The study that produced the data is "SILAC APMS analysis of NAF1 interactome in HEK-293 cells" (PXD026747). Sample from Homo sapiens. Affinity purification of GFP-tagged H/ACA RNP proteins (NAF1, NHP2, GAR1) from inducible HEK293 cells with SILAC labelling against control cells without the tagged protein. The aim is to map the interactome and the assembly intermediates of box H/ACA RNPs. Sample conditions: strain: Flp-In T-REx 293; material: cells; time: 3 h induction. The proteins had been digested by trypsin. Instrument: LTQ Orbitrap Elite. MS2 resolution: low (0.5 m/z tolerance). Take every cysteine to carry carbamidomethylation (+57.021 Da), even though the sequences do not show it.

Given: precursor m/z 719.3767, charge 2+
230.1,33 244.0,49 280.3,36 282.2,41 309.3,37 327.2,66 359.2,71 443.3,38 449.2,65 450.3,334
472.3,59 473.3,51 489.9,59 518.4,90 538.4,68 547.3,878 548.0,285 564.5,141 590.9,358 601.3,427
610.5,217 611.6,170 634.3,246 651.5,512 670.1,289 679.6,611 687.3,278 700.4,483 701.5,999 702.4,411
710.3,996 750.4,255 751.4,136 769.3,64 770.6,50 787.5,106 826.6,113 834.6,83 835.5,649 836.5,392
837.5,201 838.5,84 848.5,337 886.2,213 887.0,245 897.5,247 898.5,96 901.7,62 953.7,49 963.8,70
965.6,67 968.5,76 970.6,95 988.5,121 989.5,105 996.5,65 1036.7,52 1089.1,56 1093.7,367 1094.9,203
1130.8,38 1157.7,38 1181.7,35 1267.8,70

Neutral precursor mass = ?
Computed: 1436.739 Da. Method: (m/z − 1.00728) × 2.

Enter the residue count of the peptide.
The peptide has 14 residues.

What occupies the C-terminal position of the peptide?
That is arginine (R).

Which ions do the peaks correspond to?
y2 +TR[Label:13C(6)] (282.2), y4 +PA (450.3), y5 +N (564.5), y6 +S (651.5), y7 +V (750.4), y8 +M[Oxidation] (897.5), y8++ (449.2), y9 +V (996.5), y10 +P (1093.7), y10++ (547.3), y11++ +S (590.9), y12 +S (1267.8), y13++ +A (670.1), b8 (787.5), b10 +SN (988.5), y10-H2O++ (538.4), b4-H2O (327.2), b8-H2O (769.3), b10-H2O (970.6), a3 (230.1), y6-NH3 or y12++ (634.3), p-H2O++ (710.3), y7 isotope (751.4), y8 isotope (898.5), y10 isotope (1094.9)

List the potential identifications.
VASSPVM[Oxidation]VSNPATR[Label:13C(6)]
Reliability: 99%

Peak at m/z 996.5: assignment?
The ion y9 accounts for m/z 996.5: the last 9 residues (VMVSNPATR), charge 1+.

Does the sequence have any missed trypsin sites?
The peptide contains none.

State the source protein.
Host cell factor 1 (HCFC1, P51610), residues 595 to 608.